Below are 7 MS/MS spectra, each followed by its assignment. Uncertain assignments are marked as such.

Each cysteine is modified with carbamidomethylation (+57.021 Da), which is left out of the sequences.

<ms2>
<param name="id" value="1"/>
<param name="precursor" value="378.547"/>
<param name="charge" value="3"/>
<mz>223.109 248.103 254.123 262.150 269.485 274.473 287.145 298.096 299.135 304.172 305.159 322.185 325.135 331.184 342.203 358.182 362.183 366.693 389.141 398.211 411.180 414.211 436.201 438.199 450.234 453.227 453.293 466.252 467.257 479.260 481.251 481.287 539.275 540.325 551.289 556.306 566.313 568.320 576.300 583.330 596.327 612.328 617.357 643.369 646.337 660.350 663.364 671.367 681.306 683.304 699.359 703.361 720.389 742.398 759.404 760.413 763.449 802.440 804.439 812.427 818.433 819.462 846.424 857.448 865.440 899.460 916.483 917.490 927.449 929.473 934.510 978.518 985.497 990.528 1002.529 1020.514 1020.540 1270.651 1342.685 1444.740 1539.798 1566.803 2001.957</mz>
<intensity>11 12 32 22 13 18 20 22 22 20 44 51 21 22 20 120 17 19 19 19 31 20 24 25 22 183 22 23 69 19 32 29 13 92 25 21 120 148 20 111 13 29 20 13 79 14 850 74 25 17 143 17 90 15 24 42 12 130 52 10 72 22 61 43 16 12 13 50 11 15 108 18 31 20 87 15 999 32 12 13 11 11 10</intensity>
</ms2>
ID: LSNRPIMFR, 99%
Modifications: none
Chemical formula: C50H84N16O12S
Fragment matches:
322.185	y2
453.227	y3
566.313	y4
663.364	y5
819.462	y6
467.257	y7^2
1020.540	y8
568.320	b5
305.159	y2-NH3
436.201	y3-NH3
646.337	y5-NH3
802.440	y6-NH3
916.483	y7-NH3
1002.529	y8-H2O
551.289	b5-NH3
398.211	b7-NH3^2
540.325	a5
358.182	int. SNR
481.287	int. NRPI

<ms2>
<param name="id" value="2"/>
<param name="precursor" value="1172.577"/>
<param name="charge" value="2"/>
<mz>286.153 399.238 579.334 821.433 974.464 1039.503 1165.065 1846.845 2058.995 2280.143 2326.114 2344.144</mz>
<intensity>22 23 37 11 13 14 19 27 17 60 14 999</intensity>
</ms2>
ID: VWIVGGSSVYQEAM(+15.99)NQPGHLR, 90%
Modifications: oxidation on M14
Chemical formula: C103H158N30O31S
Fragment matches:
579.334	y5
821.433	y7
1039.503	y9
1846.845	y17
2058.995	y19
286.153	b2
399.238	b3
2344.144	precursor

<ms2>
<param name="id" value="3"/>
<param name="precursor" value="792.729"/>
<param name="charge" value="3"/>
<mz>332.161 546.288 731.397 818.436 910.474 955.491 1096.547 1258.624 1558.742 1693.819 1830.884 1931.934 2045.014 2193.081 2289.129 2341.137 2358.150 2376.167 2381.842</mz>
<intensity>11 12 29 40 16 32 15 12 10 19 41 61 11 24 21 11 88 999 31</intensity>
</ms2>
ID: SPFLTHQVFNSYHSETNLVR, 99%
Modifications: none
Chemical formula: C107H158N30O32
Fragment matches:
731.397	y6
818.436	y7
955.491	y8
1693.819	y14
1830.884	y15
1931.934	y16
2045.014	y17
1096.547	y18^2
2289.129	y19
332.161	b3
546.288	b5
910.474	b8
1258.624	b11
1558.742	b13
2376.167	precursor

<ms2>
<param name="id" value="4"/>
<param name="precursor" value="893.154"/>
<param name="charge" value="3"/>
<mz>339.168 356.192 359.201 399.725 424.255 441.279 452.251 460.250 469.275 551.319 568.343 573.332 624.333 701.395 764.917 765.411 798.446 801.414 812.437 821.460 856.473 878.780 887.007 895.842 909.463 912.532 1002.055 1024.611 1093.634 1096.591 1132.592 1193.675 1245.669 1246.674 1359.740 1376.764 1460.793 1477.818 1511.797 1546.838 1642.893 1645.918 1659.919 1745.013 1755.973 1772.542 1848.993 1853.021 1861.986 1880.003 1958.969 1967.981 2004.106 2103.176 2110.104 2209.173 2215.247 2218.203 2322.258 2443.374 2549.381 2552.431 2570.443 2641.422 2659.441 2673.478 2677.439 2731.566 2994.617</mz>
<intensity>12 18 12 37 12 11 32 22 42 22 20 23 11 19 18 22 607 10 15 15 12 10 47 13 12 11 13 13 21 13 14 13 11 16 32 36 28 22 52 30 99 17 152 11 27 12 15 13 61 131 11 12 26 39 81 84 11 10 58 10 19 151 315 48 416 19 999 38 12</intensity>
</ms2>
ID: unidentified

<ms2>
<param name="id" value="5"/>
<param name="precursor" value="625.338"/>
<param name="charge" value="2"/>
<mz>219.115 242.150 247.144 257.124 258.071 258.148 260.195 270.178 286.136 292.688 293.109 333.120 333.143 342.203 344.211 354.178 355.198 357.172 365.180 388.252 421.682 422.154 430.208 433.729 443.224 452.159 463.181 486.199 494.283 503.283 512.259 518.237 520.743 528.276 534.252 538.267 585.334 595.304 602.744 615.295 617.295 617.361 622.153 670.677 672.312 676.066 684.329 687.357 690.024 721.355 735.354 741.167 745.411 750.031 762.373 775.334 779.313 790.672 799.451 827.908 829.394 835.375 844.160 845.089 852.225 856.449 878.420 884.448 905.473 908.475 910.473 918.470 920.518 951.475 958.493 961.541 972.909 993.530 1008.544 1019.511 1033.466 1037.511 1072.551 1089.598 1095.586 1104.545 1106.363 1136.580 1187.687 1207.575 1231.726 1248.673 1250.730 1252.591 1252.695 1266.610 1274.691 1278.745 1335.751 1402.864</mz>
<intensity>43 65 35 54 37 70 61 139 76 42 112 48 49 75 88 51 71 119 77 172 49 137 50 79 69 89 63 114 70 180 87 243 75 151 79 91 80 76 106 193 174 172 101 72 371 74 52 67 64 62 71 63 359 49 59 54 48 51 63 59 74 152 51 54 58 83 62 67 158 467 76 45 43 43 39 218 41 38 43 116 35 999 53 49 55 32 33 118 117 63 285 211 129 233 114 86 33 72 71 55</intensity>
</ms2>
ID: LVEYEIDLQK, 99%
Modifications: none
Chemical formula: C57H92N12O19
Fragment matches:
388.252	y3
503.283	y4
745.411	y6
908.475	y7
1037.511	y8
1136.580	y9
342.203	b3
258.148	y2-NH3
1019.511	y8-H2O
422.154	int. EYE

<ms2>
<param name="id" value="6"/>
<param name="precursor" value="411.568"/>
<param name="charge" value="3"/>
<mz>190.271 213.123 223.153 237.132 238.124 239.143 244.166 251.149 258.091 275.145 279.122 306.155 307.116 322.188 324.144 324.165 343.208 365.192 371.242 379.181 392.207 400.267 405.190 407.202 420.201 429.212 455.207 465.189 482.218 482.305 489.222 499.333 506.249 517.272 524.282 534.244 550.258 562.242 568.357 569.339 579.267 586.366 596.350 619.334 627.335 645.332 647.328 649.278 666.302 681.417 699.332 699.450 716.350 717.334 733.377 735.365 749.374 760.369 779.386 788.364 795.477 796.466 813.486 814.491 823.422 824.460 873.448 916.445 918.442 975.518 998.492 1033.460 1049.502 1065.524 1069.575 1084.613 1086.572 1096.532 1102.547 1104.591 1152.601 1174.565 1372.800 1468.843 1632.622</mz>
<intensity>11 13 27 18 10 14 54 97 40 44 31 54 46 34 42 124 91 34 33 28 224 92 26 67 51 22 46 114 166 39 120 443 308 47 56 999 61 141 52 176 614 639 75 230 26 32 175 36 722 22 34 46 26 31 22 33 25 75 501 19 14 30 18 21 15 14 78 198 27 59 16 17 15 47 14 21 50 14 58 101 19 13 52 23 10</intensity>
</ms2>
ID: unidentified

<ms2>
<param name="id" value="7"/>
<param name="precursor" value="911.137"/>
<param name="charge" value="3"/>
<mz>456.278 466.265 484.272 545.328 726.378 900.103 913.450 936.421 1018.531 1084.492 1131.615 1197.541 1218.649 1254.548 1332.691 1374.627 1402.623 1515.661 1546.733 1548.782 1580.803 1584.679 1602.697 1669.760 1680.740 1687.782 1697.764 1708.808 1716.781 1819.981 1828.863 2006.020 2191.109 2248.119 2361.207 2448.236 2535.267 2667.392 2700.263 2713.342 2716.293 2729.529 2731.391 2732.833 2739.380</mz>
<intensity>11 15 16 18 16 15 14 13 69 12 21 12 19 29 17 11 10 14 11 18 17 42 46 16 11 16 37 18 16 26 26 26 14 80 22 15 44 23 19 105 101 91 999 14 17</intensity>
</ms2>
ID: PVSSIGNAALLCPHGGLM(+15.99)FTFPSLTK, 85% / other, 15%
Modifications: oxidation on M18
Chemical formula: C123H195N31O35S2
Fragment matches:
545.328	y5
1548.782	y14
1708.808	y15
2006.020	y18
2191.109	y20
2248.119	y21
2361.207	y22
2448.236	y23
2535.267	y24
484.272	b5
726.378	b8
466.265	b5-H2O
456.278	a5
2731.391	precursor

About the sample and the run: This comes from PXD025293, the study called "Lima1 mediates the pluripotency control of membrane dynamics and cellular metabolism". Species of origin: Mus musculus. Enzyme used for proteolysis: trypsin. Instrument for these spectra: timsTOF Pro. Peaks come from MaxQuant's processed lists, in which most multiply charged fragments are given as 1+.